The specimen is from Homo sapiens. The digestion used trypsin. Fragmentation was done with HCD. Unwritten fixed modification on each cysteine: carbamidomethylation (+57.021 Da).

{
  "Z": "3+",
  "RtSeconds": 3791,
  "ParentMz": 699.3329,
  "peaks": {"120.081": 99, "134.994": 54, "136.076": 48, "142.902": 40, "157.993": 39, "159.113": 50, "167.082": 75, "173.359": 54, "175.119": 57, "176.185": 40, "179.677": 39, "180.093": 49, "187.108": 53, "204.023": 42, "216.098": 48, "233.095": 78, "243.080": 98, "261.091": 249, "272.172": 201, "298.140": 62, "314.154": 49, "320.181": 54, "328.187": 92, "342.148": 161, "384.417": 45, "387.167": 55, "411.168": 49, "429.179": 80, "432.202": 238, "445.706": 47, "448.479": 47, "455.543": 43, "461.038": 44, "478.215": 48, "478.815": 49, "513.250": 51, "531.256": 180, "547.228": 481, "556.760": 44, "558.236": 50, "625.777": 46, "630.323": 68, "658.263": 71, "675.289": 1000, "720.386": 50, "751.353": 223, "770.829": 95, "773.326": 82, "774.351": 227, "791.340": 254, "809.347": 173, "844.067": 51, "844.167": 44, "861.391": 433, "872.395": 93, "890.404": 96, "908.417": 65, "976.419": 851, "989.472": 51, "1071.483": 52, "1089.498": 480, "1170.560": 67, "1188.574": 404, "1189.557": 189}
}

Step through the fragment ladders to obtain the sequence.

The precursor m/z of 699.3329 at charge 3+ translates to a neutral mass of 2094.977 Da.

y series, C-terminal end first, starting from the mass of water plus a proton (19.018):
y1 175.119: +156.101 = R
y2 272.172: +97.053 = P
y3 432.202: +160.030 = C(+57.02)
y4 547.228: +115.026 = D
y5 675.289: +128.061 = Q
y6 774.351: +99.062 = V
y7 861.391: +87.040 = S
y8 976.419: +115.028 = D
y9 1089.498: +113.079 = L/I
y10 1188.574: +99.076 = V
From the final y ion to the whole peptide (MH+): 907.41 = residues not identified by this step

In the b series, reading runs from the N-terminus and begins at a proton (1.007):
b2 261.091: +260.084 = a gap (could be E + M, in either order)
b? 809.347: +548.256 = residues not identified by this step
b? 908.417: +99.070 = V

Partial sequence: [260.084][548.256]VVLDSVQDCPR. Each L may be isoleucine.

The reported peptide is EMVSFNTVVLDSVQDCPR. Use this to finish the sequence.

260.084 Da is EM, whose residues add up to 260.083.
548.256 Da is VSFNT, whose residues add up to 548.259.
The peptide's calculated mass is 2094.971 Da.

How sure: confident
Peak assignments: 175.12: y1; 272.17: y2; 432.20: y3; 547.23: y4; 675.29: y5; 774.35: y6; 861.39: y7; 976.42: y8; 1089.50: y9; 1188.57: y10; 261.09: b2; 809.35: b7; 908.42: b8; 658.26: y5-NH3; 1071.48: y9-H2O; 1170.56: y10-H2O; 243.08: b2-H2O; 342.15: b3-H2O; 429.18: b4-H2O; 791.34: b7-H2O; 890.40: b8-H2O; 989.47: b9-H2O; 233.10: a2; 159.11: internal-VS-CO; 187.11: internal-VS; 216.10: internal-NT; 328.19: internal-VLD; 120.08: immonium F